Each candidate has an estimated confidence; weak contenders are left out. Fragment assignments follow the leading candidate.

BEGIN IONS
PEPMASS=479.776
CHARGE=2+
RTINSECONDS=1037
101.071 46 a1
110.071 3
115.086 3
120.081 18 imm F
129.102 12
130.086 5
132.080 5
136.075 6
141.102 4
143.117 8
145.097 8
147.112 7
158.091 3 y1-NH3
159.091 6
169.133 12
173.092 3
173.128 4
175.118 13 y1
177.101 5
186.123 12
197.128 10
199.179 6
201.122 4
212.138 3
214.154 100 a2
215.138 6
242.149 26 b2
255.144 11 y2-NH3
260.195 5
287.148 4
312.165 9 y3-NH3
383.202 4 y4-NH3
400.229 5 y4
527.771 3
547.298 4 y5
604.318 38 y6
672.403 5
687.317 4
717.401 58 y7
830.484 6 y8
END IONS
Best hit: [+57.0215]-ALIGFAGPR
Estimated confidence: probable
Mods: carbamidomethylation on the N-terminus
Molecular formula: C44H71N13O11
Bond coverage: 6 of 8
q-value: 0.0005
Neutral mass: 957.537 Da

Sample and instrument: The proteins underwent trypsin digestion. Instrument: Q Exactive HF; fragmentation: HCD.